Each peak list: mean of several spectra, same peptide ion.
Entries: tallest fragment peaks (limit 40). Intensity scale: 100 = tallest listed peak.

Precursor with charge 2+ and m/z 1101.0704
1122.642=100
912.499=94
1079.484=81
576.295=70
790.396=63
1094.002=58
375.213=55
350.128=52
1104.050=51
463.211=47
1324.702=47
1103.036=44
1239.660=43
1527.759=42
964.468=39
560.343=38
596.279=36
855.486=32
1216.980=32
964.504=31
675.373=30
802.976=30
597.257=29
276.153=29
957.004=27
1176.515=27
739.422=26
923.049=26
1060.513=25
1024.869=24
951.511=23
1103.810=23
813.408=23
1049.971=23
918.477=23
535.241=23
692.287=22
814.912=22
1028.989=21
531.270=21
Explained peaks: [(276.15, "y_2"), (375.21, "y_3"), (855.49, "y_8"), (912.50, "y_9"), (1122.64, "y_11"), (1324.70, "y_13"), (813.41, "y_16++"), (350.13, "b_3"), (463.21, "b_4"), (576.30, "b_5"), (675.37, "b_6"), (790.40, "b_7"), (964.47, "b_9"), (1079.48, "b_10"), (1176.52, "b_11")]
Proposed peptides:
1. YDAIIVDSSDPIGPAQALVEK 0.99
Monoisotopic mass: 2200.1263 Da | Matched intensity: 51% | Stretches of unproven order: Y1-A3, P14-L18, E20-K21

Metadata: The specimen is from Zea mays. Tandem mass spectra were obtained by CID.